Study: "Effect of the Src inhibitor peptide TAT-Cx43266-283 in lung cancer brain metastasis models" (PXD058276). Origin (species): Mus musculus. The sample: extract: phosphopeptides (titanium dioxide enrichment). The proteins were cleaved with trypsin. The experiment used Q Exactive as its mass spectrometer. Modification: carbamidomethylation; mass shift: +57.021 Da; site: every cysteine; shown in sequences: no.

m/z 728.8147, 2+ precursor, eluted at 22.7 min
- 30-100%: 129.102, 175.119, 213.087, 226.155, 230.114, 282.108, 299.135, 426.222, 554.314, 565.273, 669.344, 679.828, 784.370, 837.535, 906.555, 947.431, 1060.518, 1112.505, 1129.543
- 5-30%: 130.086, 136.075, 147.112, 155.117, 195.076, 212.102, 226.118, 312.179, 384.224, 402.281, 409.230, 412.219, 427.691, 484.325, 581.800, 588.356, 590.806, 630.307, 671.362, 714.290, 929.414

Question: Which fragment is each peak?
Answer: y1 175.119, y2 312.179, y3 426.222, y4 554.314, y5 669.344, y6 784.370, y7 947.431, y8 1060.518, b2 230.114, y9-H3PO4 1129.543, y9-H3PO4++ 565.273, b2-H2O 212.102, b2-NH3 213.087, b3-H3PO4 299.135, b4-H3PO4 412.219, precursor-H3PO4++ 679.828, immonium Y 136.075

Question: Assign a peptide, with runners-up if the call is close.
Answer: TQS[+79.9663]IYDDKNHR
Estimated confidence: secure

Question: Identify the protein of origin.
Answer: Excitatory amino acid transporter 2 (Slc1a2, P43006), residues 518 to 528 (not unique: other genes encoding it, 1).

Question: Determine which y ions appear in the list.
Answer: y1, y2, y3, y4, y5, y6, y7 and y8.

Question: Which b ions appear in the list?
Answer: b2.

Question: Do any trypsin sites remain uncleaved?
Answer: Missed after K8; count 1.